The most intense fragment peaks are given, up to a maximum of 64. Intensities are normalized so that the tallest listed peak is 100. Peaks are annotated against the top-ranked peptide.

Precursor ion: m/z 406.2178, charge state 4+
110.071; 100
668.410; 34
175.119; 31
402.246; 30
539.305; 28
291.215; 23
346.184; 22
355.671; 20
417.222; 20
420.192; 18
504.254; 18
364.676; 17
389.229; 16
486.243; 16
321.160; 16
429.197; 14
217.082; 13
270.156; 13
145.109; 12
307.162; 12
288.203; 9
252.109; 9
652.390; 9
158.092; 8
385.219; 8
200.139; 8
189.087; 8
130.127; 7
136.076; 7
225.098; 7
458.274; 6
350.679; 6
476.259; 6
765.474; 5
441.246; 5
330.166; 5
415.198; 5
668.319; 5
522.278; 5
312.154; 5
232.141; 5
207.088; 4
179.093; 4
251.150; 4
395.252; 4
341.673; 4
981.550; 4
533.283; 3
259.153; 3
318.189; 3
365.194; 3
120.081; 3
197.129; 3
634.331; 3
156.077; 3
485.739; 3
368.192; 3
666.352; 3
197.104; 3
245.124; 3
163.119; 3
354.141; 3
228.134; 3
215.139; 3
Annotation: 175.119: y_1, 288.203: y_2, 402.246: y_3, 539.305: y_4, 270.156: y_4(2+), 652.390: y_5, 765.474: y_6, 981.550: y_8, 232.141: b_1, 346.184: b_3, 417.222: b_4, 504.254: b_5, 321.160: b_6(2+), 364.676: b_7(2+), 429.197: b_8(2+), 485.739: b_9(2+), 158.092: y_1-NH3, 385.219: y_3-NH3, 522.278: y_4-NH3, 486.243: b_5-H2O, 312.154: b_6-H2O(2+), 355.671: b_7-H2O(2+), 420.192: b_8-H2O(2+), 318.189: a_3, 389.229: a_4, 476.259: a_5, 189.087: int. SE-CO, 197.104: int. SH-CO, 200.139: int. NL-CO, 207.088: int. SH-H2O, 217.082: int. SE, 225.098: int. SH, 228.134: int. NL, 251.150: int. IH, 252.109: int. HN, 330.166: int. SEL, 354.141: int. HSE, 365.194: int. IHN, 110.071: imm. H, 145.109: tag ion
Plausible peptides:
1. [iTRAQ4plex]-SGGASHSELIHNLR (99%)
PTMs: an iTRAQ 4-plex tag on the N-terminus | Formula: C65[13C]3H112N23[15N]O22 | Calculated monoisotopic mass: 1620.8454 Da | Neutral mass: 1620.842 Da | Residues the ladder does not order: none

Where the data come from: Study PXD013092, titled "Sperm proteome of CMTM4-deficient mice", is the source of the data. The material is from Mus musculus. Experimental condition: material: sperm; itraq mix: Cmtm4 knockout and wild type. The digest was prepared with trypsin. Instrument = Q Exactive.